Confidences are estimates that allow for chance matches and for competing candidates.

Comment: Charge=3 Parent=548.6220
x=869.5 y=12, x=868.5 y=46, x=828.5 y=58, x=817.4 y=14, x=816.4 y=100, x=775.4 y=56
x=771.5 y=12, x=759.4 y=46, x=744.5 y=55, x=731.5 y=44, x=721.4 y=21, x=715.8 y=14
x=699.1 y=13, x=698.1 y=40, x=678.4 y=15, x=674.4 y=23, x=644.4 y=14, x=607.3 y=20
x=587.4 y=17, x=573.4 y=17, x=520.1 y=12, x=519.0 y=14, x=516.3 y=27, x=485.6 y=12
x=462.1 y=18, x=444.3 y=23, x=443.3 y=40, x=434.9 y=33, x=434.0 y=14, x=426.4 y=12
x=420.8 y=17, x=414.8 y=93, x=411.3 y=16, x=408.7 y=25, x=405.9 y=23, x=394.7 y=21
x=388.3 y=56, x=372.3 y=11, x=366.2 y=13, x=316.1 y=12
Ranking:
1) [+57.0215]-VGGREPYPGSAEVIR [more likely than not]
Peaks accounted for: 366.2 y7^2+, 405.9 y8-H2O^2+, 408.7 b7^2+, 414.8 y8^2+, 485.6 b9^2+, 516.3 y4, 587.4 y5, 674.4 y6, 715.8 y13^2+, 731.5 y7, 744.5 y14^2+, 816.4 b7, 817.4 b7 isotope, 828.5 y8

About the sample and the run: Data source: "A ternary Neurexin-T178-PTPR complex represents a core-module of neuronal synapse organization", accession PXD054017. The study's record names Mus musculus and Rattus norvegicus. Experimental condition: material: brain membrane fraction; treatment: affinity purification with anti-NRX1A; method: Orbitrap Elite, CID top10. Enzymatic digestion was performed using trypsin. Expect fragment mass errors of up to 0.5 m/z.